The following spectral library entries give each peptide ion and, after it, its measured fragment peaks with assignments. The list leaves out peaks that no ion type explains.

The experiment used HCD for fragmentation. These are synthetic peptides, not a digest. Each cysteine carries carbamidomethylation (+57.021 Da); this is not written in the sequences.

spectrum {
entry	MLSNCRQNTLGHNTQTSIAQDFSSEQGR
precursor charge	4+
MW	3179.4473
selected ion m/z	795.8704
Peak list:
110.072|8 = imm(H)
120.081|37 = imm(F)
175.120|9 = y1
200.103|15 = int(AQ)
217.137|27 = a2
232.141|11 = y2
235.108|11 = int(FS)
244.093|13 = int(QD)
245.131|12 = b2
315.131|17 = int(AQD)
360.200|18 = y3
489.242|18 = y4
518.228|14 = y9-H2O^2
576.274|52 = y5
663.306|100 = y6
763.855|18 = b13^2
805.371|7 = b14-H2O^2
810.375|61 = y7
814.375|14 = b14^2
869.901|7 = b15-NH3^2
878.403|26 = b15^2
919.922|22 = b16-H2O^2
925.402|75 = y8
928.933|14 = b16^2
929.433|18 = b16^2 isotope
950.438|8 = y25^3
963.442|68 = b17-H2O^2
972.448|36 = b17^2
1019.982|27 = b18-H2O^2
1028.989|15 = b18^2
1035.449|9 = y9-H2O
1036.438|17 = y9-NH3
1053.457|31 = y9
1064.507|21 = b19^2
1107.479|8 = y10-NH3
1124.500|24 = y10
1186.060|14 = b21^2
1218.563|11 = b10
1275.582|7 = b11
1412.649|8 = b12
}
Conf.: confident, 99%